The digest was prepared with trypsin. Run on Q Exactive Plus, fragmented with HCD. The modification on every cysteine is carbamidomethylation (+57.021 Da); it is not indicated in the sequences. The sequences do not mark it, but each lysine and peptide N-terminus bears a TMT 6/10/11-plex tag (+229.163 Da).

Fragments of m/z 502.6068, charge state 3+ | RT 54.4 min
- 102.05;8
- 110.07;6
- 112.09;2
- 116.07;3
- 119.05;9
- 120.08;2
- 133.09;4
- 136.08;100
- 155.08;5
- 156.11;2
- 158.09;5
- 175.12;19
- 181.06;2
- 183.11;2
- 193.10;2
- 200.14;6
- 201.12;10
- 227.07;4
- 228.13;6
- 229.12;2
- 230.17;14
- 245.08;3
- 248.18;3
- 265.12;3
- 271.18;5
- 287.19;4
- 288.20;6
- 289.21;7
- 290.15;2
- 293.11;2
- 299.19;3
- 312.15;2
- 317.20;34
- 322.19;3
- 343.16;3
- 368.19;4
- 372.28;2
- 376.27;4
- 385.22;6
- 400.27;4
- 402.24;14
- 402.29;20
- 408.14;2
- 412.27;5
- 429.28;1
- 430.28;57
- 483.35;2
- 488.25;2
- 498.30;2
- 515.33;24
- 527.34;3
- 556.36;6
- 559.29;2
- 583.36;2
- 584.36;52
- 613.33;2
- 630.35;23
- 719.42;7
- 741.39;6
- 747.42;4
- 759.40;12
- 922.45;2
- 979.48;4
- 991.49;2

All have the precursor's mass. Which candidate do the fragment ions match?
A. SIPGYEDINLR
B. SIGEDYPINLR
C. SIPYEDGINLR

A

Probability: 99%
Peak annotations: 136.08 [Y immonium], 430.28 [b2+], 584.36 [b4+], 317.20 [b1+], 515.33 [y4+], 630.35 [y5+], 402.29 [a2+], 175.12 [y1+], 402.24 [y3+], 230.17 [tag ion], 759.40 [y6+], 201.12 [int DI-CO], 102.05 [E immonium], 719.42 [a5+], 289.21 [a1+], 288.20 [y2+], 385.22 [y3-NH3+], 200.14 [int IN-CO], 228.13 [int IN], 556.36 [a4+], 741.39 [y6-H2O+], 271.18 [y2-NH3+], 155.08 [int PG], 412.27 [b2-H2O+], 158.09 [y1-NH3+], 979.48 [y8+], 747.42 [b5+], 227.07 [int ED-H2O], 527.34 [b3+], 245.08 [int ED], 343.16 [int DIN], 265.12 [int YE-CO], 229.12 [int DI], 293.11 [int YE], 991.49 [b7+], 613.33 [y5-NH3+], 112.09 [R-NH3 immonium], 922.45 [y7+], 408.14 [int YED], 498.30 [y4-NH3+]